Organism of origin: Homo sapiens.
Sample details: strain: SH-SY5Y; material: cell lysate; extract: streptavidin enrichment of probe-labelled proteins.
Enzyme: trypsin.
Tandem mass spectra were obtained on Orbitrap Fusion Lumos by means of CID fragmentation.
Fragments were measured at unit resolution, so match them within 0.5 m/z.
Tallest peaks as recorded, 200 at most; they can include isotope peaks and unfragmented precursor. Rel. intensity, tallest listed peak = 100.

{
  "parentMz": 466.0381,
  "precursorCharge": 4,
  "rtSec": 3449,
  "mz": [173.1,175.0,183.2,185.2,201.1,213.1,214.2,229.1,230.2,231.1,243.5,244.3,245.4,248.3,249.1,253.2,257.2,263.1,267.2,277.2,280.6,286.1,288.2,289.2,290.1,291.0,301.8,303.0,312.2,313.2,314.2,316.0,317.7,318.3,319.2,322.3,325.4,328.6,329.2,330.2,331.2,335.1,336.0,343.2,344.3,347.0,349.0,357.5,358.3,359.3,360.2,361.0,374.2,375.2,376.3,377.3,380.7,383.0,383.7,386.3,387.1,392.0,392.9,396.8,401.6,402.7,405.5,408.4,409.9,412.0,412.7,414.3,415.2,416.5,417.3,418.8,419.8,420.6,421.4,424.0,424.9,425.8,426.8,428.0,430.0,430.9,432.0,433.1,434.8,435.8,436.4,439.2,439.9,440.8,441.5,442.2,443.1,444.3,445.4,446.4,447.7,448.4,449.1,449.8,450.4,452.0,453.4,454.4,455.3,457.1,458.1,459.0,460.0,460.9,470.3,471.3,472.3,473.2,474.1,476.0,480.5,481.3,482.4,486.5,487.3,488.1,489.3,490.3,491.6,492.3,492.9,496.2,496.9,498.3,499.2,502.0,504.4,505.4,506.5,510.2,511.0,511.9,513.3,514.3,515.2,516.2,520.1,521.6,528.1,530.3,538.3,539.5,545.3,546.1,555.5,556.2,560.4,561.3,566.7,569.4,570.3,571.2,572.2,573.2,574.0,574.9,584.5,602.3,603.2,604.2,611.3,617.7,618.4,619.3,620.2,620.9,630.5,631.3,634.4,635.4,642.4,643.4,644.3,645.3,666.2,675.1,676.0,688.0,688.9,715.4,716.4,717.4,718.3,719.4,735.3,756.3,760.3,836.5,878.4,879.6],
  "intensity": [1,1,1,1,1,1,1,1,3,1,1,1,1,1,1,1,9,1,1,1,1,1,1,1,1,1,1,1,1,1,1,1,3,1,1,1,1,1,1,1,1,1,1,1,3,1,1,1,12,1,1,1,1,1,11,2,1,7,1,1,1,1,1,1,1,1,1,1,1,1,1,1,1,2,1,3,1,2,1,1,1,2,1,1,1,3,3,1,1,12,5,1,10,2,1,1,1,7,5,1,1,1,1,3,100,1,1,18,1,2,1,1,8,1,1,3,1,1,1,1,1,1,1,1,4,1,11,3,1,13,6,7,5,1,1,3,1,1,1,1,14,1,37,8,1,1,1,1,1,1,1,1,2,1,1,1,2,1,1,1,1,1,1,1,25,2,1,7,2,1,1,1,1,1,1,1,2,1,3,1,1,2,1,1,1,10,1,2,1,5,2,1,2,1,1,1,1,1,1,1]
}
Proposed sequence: K[TMT6plex]EDLYLK[TMT6plex]PIQR [90%]
Bonds covered: 6 of 10 | Protein match: Elongation factor 2 (EEF2, P13639) | Position in protein: 439-449 | Observed mass: 1860.123 Da
Explained peaks: 257.2 -> y4++, 358.3 -> b4++, 435.8 -> y5++, 439.9 -> b5++, 450.4 -> b7+++, 487.3 -> b2, 488.1 -> b2 isotope, 492.3 -> y6++, 513.3 -> y4, 514.3 -> y4 isotope, 574.0 -> y7++, 602.3 -> b3, 603.2 -> b3 isotope, 675.1 -> b7++, 688.0 -> y9++, 715.4 -> b4, 716.4 -> b4 isotope